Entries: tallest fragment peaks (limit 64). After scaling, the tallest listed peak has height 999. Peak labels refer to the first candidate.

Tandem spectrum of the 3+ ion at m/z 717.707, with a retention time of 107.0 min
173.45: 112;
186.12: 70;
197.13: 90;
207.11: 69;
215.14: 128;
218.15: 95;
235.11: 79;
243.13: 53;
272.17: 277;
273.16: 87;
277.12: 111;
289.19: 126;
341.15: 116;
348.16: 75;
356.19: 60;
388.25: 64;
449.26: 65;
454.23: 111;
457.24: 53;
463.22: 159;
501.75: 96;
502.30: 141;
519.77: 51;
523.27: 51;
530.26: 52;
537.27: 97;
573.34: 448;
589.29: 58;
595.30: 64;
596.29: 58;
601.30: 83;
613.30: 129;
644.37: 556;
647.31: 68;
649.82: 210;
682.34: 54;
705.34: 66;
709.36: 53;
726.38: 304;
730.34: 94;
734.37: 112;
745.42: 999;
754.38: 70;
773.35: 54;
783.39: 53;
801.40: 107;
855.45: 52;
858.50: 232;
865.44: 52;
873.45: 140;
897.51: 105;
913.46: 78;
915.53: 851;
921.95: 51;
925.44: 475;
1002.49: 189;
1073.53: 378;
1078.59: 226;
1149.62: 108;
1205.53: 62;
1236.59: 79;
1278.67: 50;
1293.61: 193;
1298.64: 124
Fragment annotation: 218.15: y2, 289.19: y3, 388.25: y4, 502.30: y5, 573.34: y6, 644.37: y7, 745.42: y8, 858.50: y9, 915.53: y10, 1078.59: y11, 1149.62: y12, 1278.67: y13, 273.16: b3, 726.38: b7, 873.45: b8, 1002.49: b9, 501.75: b9^2+, 1073.53: b10, 537.27: b10^2+, 1236.59: b11, 1293.61: b12, 647.31: b12^2+, 754.38: b14^2+, 897.51: y10-18, 449.26: y10-18^2+, 709.36: b7-17, 855.45: b8-18, 186.12: int. GK, 197.13: int. LT-18, 207.11: int. AY-28, 215.14: int. LT, 235.11: int. AY, 277.12: int. FE, 341.15: int. PDQ, 348.16: int. FEA, 356.19: int. AANV, 454.23: int. PDQL, 601.30: int. PDQLF, 730.34: int. PDQLFE
Match: SGKPDQLFEAYGLTAANVAAK (confident, 99%)
Modified residues: none
Formula: C96H151N25O31
Calculated monoisotopic mass: 2150.1008 Da
Matched intensity: 73%
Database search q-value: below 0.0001
Organism: [Clostridium] asparagiforme
Observed mass: 2150.099 Da
Order not shown by the fragments: S1-K3, P4-L7, A20-K21

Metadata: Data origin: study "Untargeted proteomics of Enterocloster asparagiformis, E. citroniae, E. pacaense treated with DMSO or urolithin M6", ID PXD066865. Sample details: material: cell lysate; treatment: vehicle (DMSO); time: 4 h. Proteins were digested with trypsin. The instrument was Orbitrap Fusion.